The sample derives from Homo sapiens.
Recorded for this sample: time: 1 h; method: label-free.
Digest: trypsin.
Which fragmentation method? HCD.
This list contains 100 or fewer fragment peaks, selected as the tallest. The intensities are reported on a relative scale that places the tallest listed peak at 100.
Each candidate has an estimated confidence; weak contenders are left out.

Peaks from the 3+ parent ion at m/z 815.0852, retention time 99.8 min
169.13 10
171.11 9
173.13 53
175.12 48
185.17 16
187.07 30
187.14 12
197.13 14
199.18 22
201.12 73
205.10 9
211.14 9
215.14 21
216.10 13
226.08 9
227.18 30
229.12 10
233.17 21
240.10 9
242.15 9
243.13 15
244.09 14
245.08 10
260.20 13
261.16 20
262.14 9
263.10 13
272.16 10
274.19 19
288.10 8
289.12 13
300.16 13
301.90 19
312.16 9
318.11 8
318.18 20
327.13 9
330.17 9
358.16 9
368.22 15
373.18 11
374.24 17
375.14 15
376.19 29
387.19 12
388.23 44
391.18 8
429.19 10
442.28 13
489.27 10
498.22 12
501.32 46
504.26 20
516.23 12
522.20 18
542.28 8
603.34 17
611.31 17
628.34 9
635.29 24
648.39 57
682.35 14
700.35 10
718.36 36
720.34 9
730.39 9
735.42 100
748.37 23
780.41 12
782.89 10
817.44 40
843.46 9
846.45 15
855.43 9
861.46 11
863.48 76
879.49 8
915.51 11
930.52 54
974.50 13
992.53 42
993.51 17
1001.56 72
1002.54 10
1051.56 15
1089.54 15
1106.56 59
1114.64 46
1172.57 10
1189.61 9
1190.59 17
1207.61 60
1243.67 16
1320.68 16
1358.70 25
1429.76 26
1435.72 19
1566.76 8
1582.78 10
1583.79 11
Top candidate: DAMGFLLLFDLTNEQSFLNVR - 99%
Mods: none
Formula: C111H171N27O33S
Calculated monoisotopic mass: 2442.2253 Da
Protein match: Ras-related protein Rab-27A (RAB27A, P51159)
Location: 91-111
Protein's organism: Homo sapiens
Neutral mass: 2442.234 Da
Residues the ladder does not order: D1-A2
Explained peaks:
m/z 175.12: y1
m/z 274.19: y2
m/z 388.23: y3
m/z 501.32: y4
m/z 648.39: y5
m/z 735.42: y6
m/z 863.48: y7
m/z 992.53: y8
m/z 1106.56: y9
m/z 1207.61: y10
m/z 1320.68: y11
m/z 1435.72: y12
m/z 718.36: y12^2
m/z 1582.78: y13
m/z 187.07: b2
m/z 318.11: b3
m/z 375.14: b4
m/z 522.20: b5
m/z 635.29: b6
m/z 748.37: b7
m/z 861.46: b8
m/z 846.45: y7-17
m/z 974.50: y8-18
m/z 1089.54: y9-17
m/z 1189.61: y10-18
m/z 1190.59: y10-17
m/z 782.89: y13-18^2
m/z 843.46: b8-18
m/z 187.14: int LT-28
m/z 197.13: int LT-18
m/z 199.18: int LL-28
m/z 205.10: int GF
m/z 215.14: int LT
m/z 216.10: int TN
m/z 226.08: int NE-18
m/z 227.18: int LL
m/z 229.12: int DL
m/z 233.17: int FL-28
m/z 244.09: int NE
m/z 261.16: int FL
m/z 263.10: int FD
m/z 312.16: int DLT-18
m/z 318.18: int GFL
m/z 330.17: int DLT
m/z 374.24: int FLL
m/z 376.19: int LFD
m/z 489.27: int LLFD
m/z 1583.79: y13 iso1
Probable co-eluting peptide: SLADELALVDVLEDK/2 at m/z 815.43, with b2 201.12, y2 262.14, b3 272.16, b4 387.19, y3 391.18, y4 504.26, b5 516.23, y5 603.34, b7 700.35, y7 817.44, y8 930.52, y9 1001.56, y10 1114.64